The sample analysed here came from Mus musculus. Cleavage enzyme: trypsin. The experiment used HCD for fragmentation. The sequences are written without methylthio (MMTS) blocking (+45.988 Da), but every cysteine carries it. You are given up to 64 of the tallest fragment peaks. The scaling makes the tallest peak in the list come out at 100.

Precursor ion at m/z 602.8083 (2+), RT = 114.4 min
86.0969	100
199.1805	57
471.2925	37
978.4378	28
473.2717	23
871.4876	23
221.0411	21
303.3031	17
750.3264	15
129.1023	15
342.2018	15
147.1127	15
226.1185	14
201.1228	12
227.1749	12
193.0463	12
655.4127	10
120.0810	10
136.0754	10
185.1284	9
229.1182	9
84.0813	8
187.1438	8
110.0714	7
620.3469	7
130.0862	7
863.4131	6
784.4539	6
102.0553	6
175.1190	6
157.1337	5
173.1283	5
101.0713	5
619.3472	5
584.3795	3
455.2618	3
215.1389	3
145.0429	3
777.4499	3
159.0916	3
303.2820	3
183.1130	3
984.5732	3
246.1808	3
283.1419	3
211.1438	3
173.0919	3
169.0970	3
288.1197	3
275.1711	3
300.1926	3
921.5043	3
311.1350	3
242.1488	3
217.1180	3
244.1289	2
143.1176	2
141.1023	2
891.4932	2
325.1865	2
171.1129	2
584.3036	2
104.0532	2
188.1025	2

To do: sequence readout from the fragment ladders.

In neutral form, the 2+ precursor at m/z 602.8083 has a mass of 1203.602 Da.

y ions in order from the C-terminus, measured from water plus a proton (19.018):
y1 147.1127: +128.0949 = K
y2 246.1808: +99.0681 = V
y4 471.2925: +225.1117 = possibly P + Q
y5 584.3795: +113.0870 = L/I
y6 655.4127: +71.0332 = A
y7 784.4539: +129.0412 = E
y8 871.4876: +87.0337 = S
y9 984.5732: +113.0856 = L/I
Intact peptide (MH+) less the final y ion: 220.04 = possibly A + C(+45.99)

The steps fix {220.04}LSEAL{225.1117}VK, where a mass stands for residues that they leave open. Any L could be I.

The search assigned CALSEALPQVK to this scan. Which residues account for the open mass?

The gap of 220.04 is C(mmts)A, calculated 220.034.
The gap of 225.1117 is PQ, calculated 225.111.
The whole peptide comes to 1203.599 Da, against 1203.602 measured.

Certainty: secure, 99%
Fragment annotation:
y1	147.1127
y2	246.1808
y4	471.2925
y5	584.3795
y6	655.4127
y7	784.4539
y8	871.4876
y9	984.5732
b2	221.0411
y1-18	129.1023
y1-17	130.0862
a2	193.0463
int(SEA)	288.1197
int(PQV)	325.1865
imm. K-17	84.0813
imm. L/I	86.0969
imm. Q	101.0713
imm. E	102.0553
Likely interfering peptide: LIDLCQPTQK [z=2] - b2 227.1749, y2 275.1711, b3 342.2018, y4 473.2717, y6 750.3264, y7 863.4131, y8 978.4378